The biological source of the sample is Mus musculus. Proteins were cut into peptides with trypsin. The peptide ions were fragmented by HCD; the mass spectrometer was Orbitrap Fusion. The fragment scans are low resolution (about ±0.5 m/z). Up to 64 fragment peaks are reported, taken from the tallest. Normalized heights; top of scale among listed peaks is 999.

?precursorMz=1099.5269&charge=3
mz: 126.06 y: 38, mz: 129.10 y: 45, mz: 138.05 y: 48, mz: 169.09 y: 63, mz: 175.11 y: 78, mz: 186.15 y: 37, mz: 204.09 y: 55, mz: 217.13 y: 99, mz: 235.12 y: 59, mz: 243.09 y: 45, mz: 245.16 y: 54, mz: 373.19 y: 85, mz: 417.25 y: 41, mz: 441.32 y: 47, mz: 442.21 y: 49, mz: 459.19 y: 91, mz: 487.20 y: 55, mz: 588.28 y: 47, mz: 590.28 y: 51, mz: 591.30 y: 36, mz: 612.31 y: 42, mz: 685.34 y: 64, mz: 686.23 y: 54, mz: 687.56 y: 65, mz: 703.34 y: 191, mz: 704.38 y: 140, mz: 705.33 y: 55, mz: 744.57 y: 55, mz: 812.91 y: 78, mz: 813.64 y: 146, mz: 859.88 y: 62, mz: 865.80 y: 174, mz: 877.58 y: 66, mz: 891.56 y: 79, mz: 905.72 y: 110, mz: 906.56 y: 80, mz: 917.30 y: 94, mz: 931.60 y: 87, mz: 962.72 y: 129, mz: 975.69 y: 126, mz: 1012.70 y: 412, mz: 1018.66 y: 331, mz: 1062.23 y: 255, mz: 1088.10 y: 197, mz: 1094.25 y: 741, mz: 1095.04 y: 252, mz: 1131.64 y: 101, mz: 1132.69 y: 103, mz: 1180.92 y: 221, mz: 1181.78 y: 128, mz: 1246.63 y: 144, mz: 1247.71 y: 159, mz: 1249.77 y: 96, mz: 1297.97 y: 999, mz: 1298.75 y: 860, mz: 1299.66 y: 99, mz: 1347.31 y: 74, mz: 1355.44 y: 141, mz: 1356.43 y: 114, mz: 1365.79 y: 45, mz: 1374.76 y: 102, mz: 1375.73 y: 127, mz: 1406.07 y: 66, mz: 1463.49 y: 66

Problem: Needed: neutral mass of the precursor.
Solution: By the relation M = (m/z − 1.00728) × 3, M is 3295.559 Da.

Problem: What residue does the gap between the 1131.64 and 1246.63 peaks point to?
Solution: The distance between the peaks is 114.99, which fits the residue mass of aspartate (D), 115.03.

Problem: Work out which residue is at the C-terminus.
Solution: R = arginine.

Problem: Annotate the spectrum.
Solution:
y1	175.11
a2	217.13
b2	245.16
b3	373.19
y3	417.25
b4	487.20
b5	588.28
b6-18	685.34
b6	703.34
y6	704.38
y6 M+1	705.33
y13^2	744.57
y14^2	812.91
y15^2	877.58
b15^2	905.72
y8	931.60
y25^3	975.69
y27^3	1062.23
y10	1131.64
y20^2	1180.92
y11	1246.63
b21^2	1247.71
y22^2	1297.97
y23^2	1355.44
y12	1374.76

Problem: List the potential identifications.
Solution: IMQNTDPHSQEYVEHLKDEAQVCAIIER 0.99

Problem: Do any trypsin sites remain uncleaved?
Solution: 1 left uncut: after K17.

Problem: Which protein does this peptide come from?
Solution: Eukaryotic translation initiation factor 3 subunit C (Eif3c, Q8R1B4), residues 456 to 483.

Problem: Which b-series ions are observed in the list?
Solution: b2, b3, b4, b5, b6, b15 and b21.